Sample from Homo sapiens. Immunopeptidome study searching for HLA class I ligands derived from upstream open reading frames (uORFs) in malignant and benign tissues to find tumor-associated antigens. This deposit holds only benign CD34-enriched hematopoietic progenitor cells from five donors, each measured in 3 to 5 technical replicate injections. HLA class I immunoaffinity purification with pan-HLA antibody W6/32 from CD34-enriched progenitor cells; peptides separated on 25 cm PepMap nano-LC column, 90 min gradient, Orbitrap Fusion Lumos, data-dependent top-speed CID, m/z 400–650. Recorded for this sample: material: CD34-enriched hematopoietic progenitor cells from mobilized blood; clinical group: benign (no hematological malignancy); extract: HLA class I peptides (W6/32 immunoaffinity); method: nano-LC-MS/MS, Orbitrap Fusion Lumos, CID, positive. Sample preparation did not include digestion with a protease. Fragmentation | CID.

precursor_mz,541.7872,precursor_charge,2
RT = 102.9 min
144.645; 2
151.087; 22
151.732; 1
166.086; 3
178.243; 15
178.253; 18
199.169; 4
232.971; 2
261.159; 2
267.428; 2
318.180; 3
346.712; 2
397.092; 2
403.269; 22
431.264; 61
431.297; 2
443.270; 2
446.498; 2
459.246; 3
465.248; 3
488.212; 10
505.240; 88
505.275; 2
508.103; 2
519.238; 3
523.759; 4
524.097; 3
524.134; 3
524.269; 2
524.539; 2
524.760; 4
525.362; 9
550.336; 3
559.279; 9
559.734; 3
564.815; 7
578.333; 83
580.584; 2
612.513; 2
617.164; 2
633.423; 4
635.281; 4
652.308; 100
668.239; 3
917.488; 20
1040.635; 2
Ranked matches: {"IFGIFPNQF": "confident, 99%"}
Modified residues: none
Elemental formula: C55H75N11O12
Error: +0.2 ppm
Matched intensity: 73%
Bond coverage: 5 of 8
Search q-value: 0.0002
From protein: Probable phospholipid-transporting ATPase IM (ATP8B4, Q8TF62)
Species: Homo sapiens
Residues whose order the peaks leave open: I1-F2, P6-Q8
Ion assignments: 166.086 [y_1], 261.159 [b_2], 318.180 [b_3], 403.269 [a_4], 431.264 [b_4], 465.248 [int FGIF], 488.212 [y_4-NH3], 505.240 [y_4], 550.336 [a_5], 578.333 [b_5], 635.281 [y_5-NH3], 652.308 [y_5], 917.488 [b_8]